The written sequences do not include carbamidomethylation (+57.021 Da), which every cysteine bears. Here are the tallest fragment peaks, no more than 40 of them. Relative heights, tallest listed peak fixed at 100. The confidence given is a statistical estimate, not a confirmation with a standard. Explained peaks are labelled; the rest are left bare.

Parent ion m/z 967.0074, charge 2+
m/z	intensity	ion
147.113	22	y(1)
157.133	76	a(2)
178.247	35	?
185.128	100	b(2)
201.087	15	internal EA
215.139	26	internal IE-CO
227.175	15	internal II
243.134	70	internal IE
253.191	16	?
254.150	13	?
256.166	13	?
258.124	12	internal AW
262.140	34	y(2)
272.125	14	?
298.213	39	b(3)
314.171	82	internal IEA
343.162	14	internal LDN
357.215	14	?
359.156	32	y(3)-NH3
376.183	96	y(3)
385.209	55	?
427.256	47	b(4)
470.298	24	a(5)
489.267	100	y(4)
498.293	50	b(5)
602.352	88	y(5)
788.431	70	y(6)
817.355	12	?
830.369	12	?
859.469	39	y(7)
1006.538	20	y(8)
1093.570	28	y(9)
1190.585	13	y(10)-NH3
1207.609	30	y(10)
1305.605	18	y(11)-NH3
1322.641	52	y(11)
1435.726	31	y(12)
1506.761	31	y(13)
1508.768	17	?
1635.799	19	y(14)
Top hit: AIIEALDNSFAWLLNDK
Probability correct: 99%
Mods: none
Mass error: +0.5 ppm
Cleavages seen: 15 of 16
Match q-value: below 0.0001
Protein: Glucose-6-phosphate isomerase (pgi, A0A2G9IE43)
Residues whose order the peaks leave open: A1-I2

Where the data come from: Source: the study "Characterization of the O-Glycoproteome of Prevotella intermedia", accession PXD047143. Taxon: Prevotella intermedia ATCC 25611 = DSM 20706. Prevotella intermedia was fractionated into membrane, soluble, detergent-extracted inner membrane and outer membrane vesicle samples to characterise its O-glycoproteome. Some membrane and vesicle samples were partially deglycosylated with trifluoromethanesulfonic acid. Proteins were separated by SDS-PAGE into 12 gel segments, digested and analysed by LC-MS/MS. Recorded for this sample: strain: ATCC 25611. Proteins were proteolysed with trypsin. Recorded on Orbitrap Fusion Lumos.